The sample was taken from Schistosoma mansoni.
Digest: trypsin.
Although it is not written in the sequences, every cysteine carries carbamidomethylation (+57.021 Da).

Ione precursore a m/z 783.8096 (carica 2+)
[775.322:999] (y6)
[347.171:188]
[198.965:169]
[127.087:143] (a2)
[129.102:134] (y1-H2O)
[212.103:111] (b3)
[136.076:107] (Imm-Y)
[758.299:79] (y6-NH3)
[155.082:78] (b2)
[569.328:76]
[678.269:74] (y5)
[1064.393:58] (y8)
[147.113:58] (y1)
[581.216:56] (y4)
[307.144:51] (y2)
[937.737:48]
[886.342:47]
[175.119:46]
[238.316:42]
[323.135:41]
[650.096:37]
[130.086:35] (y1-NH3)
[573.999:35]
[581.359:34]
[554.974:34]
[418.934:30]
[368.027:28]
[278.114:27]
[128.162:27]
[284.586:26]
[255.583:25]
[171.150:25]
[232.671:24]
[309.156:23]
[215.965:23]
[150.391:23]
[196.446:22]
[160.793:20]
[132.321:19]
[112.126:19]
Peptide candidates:
1) GPGYQCEPPCNCK (0.99)
Theoretical neutral mass: 1565.6061 Da | Mass error: -0.9 ppm | Intensity explained: 63% | Bond coverage: 8 of 12 | Source protein: Laminin subunit alpha-1 (A0A5K4FDV5) | Species: Schistosoma mansoni | Observed mass: 1565.605 Da | Residues the ladder does not order: G1-P2, Y4-Q5, C6-E7, C10-N11